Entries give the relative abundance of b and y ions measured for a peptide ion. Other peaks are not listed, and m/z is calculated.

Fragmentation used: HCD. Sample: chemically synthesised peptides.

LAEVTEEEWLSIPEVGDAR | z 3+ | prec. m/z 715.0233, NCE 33
175.119 135 [y1], 185.128 69 [b2], 246.156 330 [y2], 314.171 129 [b3], 372.188 220 [y7²⁺]
413.239 32 [b4], 418.204 58 [y4], 514.287 25 [b5], 517.273 123 [y5], 643.330 29 [b6]
646.315 98 [y6], 743.368 999 [y7], 772.372 31 [b7], 856.452 57 [y8], 901.415 110 [b8]
943.484 205 [y9], 1056.568 20 [y10], 1087.494 65 [b9], 1200.578 30 [b10]

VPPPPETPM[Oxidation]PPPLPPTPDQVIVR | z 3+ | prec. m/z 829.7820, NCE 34
175.119 135 [y1], 197.128 56 [b2], 294.181 13 [b3], 391.234 32 [b4], 413.743 26 [y7²⁺]
464.267 18 [y8²⁺], 512.793 67 [y9²⁺], 561.319 999 [y10²⁺], 614.398 68 [y5], 714.914 88 [y13²⁺]
718.377 62 [b7], 763.440 39 [y14²⁺], 826.478 158 [y7], 927.526 39 [y8], 962.465 25 [b9]
1024.579 221 [y9], 1059.518 172 [b10], 1121.631 407 [y10], 1156.571 17 [b11], 1331.768 82 [y12]
1428.821 31 [y13]

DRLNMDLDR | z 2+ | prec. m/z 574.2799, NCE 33
175.119 971 [y1], 272.135 111 [b2], 290.146 32 [y2], 325.152 15 [y5²⁺], 373.169 21 [b6²⁺]
385.219 31 [b3], 403.230 620 [y3], 499.262 66 [b4], 516.766 999 [y8²⁺], 518.257 99 [y4]
630.303 158 [b5], 649.297 138 [y5], 745.330 804 [b6], 763.340 252 [y6], 858.414 192 [b7]
876.424 323 [y7], 973.441 558 [b8]

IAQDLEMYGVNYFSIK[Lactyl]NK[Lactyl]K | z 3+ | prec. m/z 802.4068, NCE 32
147.113 150 [y1], 185.128 191 [b2], 313.187 112 [b3], 331.198 49 [y4²⁺], 347.229 305 [y2]
387.740 50 [y5²⁺], 428.214 211 [b4], 431.256 42 [y6²⁺], 461.272 599 [y3], 504.790 59 [y7²⁺]
541.298 47 [b5], 586.322 32 [y8²⁺], 643.343 14 [y9²⁺], 661.388 741 [y4], 670.341 178 [b6]
721.388 23 [y11²⁺], 774.472 278 [y5], 801.381 135 [b7], 802.920 170 [y12²⁺], 861.504 999 [y6]
868.440 15 [y13²⁺], 932.961 2 [y14²⁺], 964.444 75 [b8], 989.503 29 [y15²⁺], 1008.572 597 [y7]
1021.466 155 [b9], 1029.996 8 [b17²⁺], 1120.534 72 [b10], 1146.564 2 [y18²⁺], 1171.636 200 [y8]
1234.577 40 [b11], 1285.679 125 [y9], 1384.747 14 [y10], 1397.641 35 [b12], 1441.769 50 [y11]
1604.832 2 [y12], 1744.825 16 [b15], 1864.915 2 [y14]

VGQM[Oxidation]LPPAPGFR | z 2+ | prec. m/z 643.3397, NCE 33
157.097 29 [b2], 175.119 67 [y1], 285.156 107 [b3], 322.679 6 [y6²⁺], 371.206 79 [y7²⁺]
379.209 5 [y3], 432.191 114 [b4], 476.262 117 [y4], 501.266 23 [y9²⁺], 545.275 29 [b5]
547.299 23 [y5], 642.328 5 [b6], 644.352 131 [y6], 741.404 999 [y7], 810.418 8 [b8]
854.488 136 [y8], 1001.524 37 [y9]

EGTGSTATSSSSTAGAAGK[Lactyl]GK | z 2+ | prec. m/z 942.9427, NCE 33
147.113 579 [y1], 204.134 585 [y2], 461.272 999 [y4], 532.309 870 [y5], 660.367 758 [y7]
1180.580 796 [y13]

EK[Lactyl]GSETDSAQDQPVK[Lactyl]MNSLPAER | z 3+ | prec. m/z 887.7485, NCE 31
175.119 125 [y1], 236.629 8 [y4²⁺], 302.135 4 [b5²⁺], 304.162 48 [y2], 330.166 120 [b2]
352.659 13 [b6²⁺], 375.199 30 [y3], 387.187 33 [b3], 410.172 35 [b7²⁺], 453.688 38 [b8²⁺]
472.251 999 [y4], 474.219 36 [b4], 489.207 11 [b9²⁺], 559.287 34 [y9²⁺], 585.336 197 [y5]
603.262 71 [b5], 608.821 3 [y10²⁺], 610.749 2 [b11²⁺], 657.348 190 [y11²⁺], 672.367 146 [y6]
704.310 40 [b6], 721.377 19 [y12²⁺], 723.305 83 [b13²⁺], 778.891 17 [y13²⁺], 786.410 328 [y7]
819.337 47 [b7], 872.897 20 [b15²⁺], 878.438 4 [y15²⁺], 906.369 51 [b8], 917.451 371 [y8]
977.406 61 [b9], 995.439 3 [b17²⁺], 1105.464 56 [b10], 1117.567 344 [y9], 1216.635 58 [y10]
1220.491 32 [b11], 1313.688 315 [y11], 1348.550 70 [b12], 1445.603 2 [b13], 1544.671 18 [b14]
1556.774 22 [y13], 1684.832 2 [y14]

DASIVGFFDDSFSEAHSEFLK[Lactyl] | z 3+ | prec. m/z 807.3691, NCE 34
110.071 219 [y1²⁺], 187.071 605 [b2], 274.103 999 [b3], 387.187 297 [b4], 677.320 66 [y11²⁺]
734.833 99 [y12²⁺], 792.347 154 [y13²⁺], 865.881 114 [y14²⁺], 967.926 190 [y16²⁺], 1017.460 183 [y17²⁺]
1032.500 186 [y8], 1119.532 634 [y9], 1266.600 248 [y10], 1353.632 366 [y11], 1468.659 183 [y12]
1583.686 267 [y13], 1730.754 123 [y14]

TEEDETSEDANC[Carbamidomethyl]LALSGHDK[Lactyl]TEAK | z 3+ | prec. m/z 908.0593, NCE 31
147.113 220 [y1], 218.150 114 [y2], 231.098 999 [b2], 347.193 18 [y3], 360.140 89 [b3]
448.240 62 [y4], 450.725 30 [y7²⁺], 475.167 138 [b4], 479.235 10 [y8²⁺], 522.751 45 [y9²⁺]
579.293 37 [y10²⁺], 604.210 31 [b5], 614.812 40 [y11²⁺], 648.356 122 [y5], 763.383 62 [y6]
901.423 54 [y16²⁺], 921.332 13 [b8], 957.464 180 [y8], 1044.496 295 [y9], 1059.984 6 [y19²⁺]
1157.580 153 [y10], 1228.617 144 [y11], 1341.701 35 [y12], 1615.774 23 [y14]